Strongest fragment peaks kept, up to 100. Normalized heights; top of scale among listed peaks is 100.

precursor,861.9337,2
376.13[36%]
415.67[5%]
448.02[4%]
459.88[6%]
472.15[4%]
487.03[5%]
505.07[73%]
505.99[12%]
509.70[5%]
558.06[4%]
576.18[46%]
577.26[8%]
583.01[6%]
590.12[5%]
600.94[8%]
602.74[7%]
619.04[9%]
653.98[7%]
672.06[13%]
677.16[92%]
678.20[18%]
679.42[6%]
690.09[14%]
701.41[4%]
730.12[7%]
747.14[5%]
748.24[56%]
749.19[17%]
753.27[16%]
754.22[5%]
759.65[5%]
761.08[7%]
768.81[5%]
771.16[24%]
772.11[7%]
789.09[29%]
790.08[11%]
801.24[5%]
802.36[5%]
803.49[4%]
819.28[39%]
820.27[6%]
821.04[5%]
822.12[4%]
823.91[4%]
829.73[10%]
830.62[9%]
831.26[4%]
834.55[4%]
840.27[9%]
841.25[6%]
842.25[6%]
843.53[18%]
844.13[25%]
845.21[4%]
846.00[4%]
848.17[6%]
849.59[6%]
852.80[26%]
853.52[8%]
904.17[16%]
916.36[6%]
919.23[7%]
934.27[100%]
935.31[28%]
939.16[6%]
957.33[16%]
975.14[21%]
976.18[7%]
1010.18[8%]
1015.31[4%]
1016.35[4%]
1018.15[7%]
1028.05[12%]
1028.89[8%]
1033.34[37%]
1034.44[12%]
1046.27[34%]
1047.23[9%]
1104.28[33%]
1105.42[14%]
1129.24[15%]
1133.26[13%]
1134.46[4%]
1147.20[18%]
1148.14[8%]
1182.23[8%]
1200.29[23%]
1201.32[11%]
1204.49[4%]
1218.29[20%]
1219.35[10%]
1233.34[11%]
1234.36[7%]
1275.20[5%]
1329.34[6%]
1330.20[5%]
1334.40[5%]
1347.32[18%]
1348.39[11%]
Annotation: y1 at 376.13; y2 at 505.07; y3 at 576.18; y4 at 677.16; y5 at 748.24; y6 at 819.28; y7 at 934.27; y8 at 1033.34; y9 at 1104.28; y10 at 1233.34; y11 at 1334.40; b6 at 619.04; b7 at 690.09; b8 at 789.09; b9 at 904.17; b10 at 975.14; b11 at 1046.27; b12 at 1147.20; b13 at 1218.29; b14 at 1347.32; y2-18 at 487.03; y3-18 at 558.06; y5-18 at 730.12; y6-18 at 801.24; y7-18 at 916.36; y8-18 at 1015.31; y8-17 at 1016.35; b6-18 at 600.94; b7-18 at 672.06; b8-18 at 771.16; b12-18 at 1129.24; b13-18 at 1200.29; b14-18 at 1329.34; precursor-18^2 at 852.80; y2 isotope at 505.99; y3 isotope at 577.26; y4 isotope at 678.20; y5 isotope at 749.19; b8-18 isotope at 772.11; b8 isotope at 790.08; y6 isotope at 820.27; y7 isotope at 935.31; b10 isotope at 976.18; y8 isotope at 1034.44; b11 isotope at 1047.23; y9 isotope at 1105.42; b12 isotope at 1148.14; b13-18 isotope at 1201.32; b13 isotope at 1219.35; y10 isotope at 1234.36; b14-18 isotope at 1330.20; b14 isotope at 1348.39
Peptide call: GETTTEAVDAATAEK[TMT6plex] (secure)
PTMs: a TMT 6/10/11-plex tag on K15
Monoisotopic mass: 1721.8522 Da
Cleavages seen: 11 of 14
Protein: Immunoglobulin G-binding protein G (spg, P06654)
Taxon: Streptococcus sp.
Residues the ladder does not order: G1-T4

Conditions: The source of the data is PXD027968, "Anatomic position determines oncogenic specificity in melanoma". Source organism: Homo sapiens. The study asks why CRKL amplification drives acral melanoma and identifies CRKL interaction partners by immunoprecipitation mass spectrometry. A melanoma cell line overexpressing V5-tagged CRKL was compared with one overexpressing untagged CRKL, with anti-V5 pull-downs in replicates combined into one TMT11-plex set. Sample details: strain: WM3918; material: melanoma cells; genotype: CRKL overexpression; extract: anti-V5 immunoprecipitation; multiplexed groups: V5-tagged CRKL bait (6 replicates) and untagged CRKL control (5 replicates). Digest: trypsin. The mass spectrometer used was Orbitrap Fusion Lumos, with CID as the fragmentation method. Fragment masses are of low resolution, good to about 0.5 m/z.